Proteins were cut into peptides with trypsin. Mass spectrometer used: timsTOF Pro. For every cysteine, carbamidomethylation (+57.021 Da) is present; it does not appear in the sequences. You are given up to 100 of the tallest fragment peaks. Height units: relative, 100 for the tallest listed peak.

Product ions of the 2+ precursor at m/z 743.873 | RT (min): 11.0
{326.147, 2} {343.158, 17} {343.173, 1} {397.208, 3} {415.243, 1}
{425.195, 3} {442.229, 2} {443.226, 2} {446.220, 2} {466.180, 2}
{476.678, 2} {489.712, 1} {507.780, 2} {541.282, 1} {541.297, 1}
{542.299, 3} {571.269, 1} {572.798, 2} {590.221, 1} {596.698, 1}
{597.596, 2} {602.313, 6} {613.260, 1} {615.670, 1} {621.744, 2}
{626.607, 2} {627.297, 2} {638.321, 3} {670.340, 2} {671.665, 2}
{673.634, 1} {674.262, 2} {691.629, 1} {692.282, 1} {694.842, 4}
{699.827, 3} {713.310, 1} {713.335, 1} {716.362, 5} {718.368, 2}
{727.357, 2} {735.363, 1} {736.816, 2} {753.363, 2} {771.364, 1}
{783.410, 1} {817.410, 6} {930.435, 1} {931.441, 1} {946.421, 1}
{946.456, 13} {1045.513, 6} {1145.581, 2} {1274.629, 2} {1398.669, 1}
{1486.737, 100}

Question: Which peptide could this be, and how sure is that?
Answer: VNEVVETNRPDSK
Match confidence: 99%
Not ruled out: none in contention

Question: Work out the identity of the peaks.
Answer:
446.220	y4
602.313	y5
716.362	y6
817.410	y7
946.456	y8
1045.513	y9
572.798	y10++
343.158	b3
442.229	b4
541.297	b5
670.340	b6
627.297	b11++
425.195	b4-NH3
753.363	b7-H2O
735.363	parent-NH3++
1486.737	parent

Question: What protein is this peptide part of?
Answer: 26S proteasome non-ATPase regulatory subunit 6 (PSMD6, Q3T0B2), residues 350 to 362.

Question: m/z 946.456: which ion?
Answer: The identity of the m/z 946.456 peak is y8: the last 8 residues (ETNRPDSK), charge 1+.